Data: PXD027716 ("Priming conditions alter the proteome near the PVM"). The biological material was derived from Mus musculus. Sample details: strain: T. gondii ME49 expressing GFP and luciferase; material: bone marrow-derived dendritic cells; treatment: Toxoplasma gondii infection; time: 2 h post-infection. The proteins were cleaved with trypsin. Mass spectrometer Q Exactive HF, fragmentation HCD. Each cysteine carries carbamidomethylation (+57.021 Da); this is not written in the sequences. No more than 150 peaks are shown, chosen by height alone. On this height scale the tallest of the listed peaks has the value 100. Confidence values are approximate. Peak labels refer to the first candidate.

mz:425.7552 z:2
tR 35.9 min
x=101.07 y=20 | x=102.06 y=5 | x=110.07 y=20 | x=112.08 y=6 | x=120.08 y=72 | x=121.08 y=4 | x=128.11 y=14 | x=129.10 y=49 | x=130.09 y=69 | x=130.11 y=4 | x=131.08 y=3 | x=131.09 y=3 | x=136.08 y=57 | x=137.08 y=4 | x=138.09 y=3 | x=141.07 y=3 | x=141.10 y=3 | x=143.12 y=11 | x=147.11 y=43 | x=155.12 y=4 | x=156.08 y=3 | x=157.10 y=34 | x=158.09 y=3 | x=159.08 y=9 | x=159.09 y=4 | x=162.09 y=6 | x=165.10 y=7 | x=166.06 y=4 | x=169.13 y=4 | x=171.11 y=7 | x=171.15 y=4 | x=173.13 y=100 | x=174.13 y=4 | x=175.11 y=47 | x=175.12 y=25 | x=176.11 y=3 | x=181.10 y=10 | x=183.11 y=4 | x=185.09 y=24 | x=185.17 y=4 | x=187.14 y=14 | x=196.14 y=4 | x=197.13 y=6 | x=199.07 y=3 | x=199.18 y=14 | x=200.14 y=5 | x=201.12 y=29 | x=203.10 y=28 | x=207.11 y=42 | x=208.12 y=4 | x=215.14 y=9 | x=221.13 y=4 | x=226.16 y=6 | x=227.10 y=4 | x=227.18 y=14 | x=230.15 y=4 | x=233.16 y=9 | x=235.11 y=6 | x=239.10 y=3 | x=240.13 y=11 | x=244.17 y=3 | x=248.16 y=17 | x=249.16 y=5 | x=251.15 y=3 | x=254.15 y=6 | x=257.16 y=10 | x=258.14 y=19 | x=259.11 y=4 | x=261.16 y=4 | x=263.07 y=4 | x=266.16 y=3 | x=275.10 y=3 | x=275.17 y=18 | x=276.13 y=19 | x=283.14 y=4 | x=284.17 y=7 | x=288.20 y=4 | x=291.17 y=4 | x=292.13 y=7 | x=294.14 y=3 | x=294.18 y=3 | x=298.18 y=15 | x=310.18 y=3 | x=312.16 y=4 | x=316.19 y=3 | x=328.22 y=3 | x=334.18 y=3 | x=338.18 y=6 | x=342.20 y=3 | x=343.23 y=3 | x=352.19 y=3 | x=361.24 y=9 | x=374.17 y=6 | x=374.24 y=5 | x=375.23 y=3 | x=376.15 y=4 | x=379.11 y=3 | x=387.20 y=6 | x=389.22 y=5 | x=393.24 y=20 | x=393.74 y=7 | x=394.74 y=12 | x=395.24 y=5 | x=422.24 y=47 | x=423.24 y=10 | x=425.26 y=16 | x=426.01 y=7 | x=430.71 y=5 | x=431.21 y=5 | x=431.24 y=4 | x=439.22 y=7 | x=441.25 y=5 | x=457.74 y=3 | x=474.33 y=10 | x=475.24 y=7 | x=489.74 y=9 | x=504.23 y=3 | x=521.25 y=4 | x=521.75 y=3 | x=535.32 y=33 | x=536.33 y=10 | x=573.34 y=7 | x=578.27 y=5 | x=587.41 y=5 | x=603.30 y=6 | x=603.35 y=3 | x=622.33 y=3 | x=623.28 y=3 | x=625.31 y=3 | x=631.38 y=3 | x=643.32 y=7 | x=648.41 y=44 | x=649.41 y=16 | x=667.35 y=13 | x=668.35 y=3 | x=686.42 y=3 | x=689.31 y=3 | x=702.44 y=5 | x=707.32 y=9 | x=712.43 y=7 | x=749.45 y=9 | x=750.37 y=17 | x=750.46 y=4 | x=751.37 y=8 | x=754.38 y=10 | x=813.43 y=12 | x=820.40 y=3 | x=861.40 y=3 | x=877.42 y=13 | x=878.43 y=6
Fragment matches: 147.11 is y1 +K, 275.17 is y2 +Q, 422.24 is y3 +F, 535.32 is y4 +I, 648.41 is y5 +L, 749.45 is y6 +T, 375.23 is y6++, 203.10 is b2 +TT, 316.19 is b3 +L, 129.10 is y1-H2O, 130.09 is y1-NH3, 257.16 is y2-H2O, 258.14 is y2-NH3, 631.38 is y5-NH3, 185.09 is b2-H2O, 298.18 is b3-H2O, 175.11 is a2, 328.22 is internal-TLI, 374.24 is internal-LIF, 389.22 is internal-IFQ, 101.07 is imm(Q), 120.08 is imm(F), 121.08 is imm(F) iso1, 130.11 is y1-H2O iso1, 131.09 is y1-NH3 iso1, 176.11 is a2 iso1, 423.24 is y3 iso1, 536.33 is y4 iso1, 649.41 is y5 iso1, 750.46 is y6 iso1
Peptide: TTLIFQK
Est. probability: 99%
PTMs: none; Molecular formula: C40H67N9O11; Calculated monoisotopic mass: 849.4960 Da; Precursor mass error: -0.2 ppm; Cleavages seen: 6 of 6; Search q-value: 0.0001
Likely interfering peptide: SFYQFQHYR, 3+, precursor 425.87. Ions: 175.12 is y1, 235.11 is b2, 338.18 is y2, 475.24 is y3, 603.30 is y4, 750.37 is y5, 878.43 is y6